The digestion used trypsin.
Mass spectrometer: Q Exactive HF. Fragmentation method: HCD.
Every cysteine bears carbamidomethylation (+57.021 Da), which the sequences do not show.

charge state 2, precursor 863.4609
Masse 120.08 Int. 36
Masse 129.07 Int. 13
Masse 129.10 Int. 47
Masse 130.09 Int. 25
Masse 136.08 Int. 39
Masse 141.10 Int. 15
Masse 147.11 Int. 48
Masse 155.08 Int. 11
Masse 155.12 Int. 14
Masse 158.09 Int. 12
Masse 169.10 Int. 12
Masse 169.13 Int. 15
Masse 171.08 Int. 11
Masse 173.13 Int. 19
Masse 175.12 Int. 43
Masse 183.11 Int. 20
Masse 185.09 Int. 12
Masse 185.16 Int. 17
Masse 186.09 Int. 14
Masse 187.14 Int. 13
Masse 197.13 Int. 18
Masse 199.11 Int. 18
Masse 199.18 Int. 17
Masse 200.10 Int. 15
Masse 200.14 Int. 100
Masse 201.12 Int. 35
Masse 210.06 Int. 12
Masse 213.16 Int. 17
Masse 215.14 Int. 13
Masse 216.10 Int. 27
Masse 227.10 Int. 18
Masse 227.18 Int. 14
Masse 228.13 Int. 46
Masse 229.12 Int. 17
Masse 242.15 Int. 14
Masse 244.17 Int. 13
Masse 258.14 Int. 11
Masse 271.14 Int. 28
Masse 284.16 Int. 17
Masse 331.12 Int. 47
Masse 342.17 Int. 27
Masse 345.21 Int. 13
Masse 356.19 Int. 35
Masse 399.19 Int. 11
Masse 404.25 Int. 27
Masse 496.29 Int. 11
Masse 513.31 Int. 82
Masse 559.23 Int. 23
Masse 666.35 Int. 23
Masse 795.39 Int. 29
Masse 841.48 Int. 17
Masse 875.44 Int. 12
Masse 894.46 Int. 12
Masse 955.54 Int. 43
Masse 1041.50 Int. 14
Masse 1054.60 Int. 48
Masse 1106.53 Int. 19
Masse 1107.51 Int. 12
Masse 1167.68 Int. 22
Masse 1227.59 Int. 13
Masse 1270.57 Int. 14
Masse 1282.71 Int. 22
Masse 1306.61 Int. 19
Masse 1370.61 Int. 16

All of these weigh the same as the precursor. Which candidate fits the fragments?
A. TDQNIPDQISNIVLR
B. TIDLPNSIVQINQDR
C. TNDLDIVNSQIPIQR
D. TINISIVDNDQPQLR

Answer: C (TNDLDIVNSQIPIQR). b and y ions matched: 1 for A, 2 for B, 10 for C and 3 for D.

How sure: 0.99
Identified fragments: 158.09 = y1-NH3 | 175.12 = y1 | 216.10 = b2 | 331.12 = b3 | 496.29 = y4-NH3 | 513.31 = y4 | 559.23 = b5 | 841.48 = y7 | 955.54 = y8 | 1054.60 = y9 | 1167.68 = y10 | 1282.71 = y11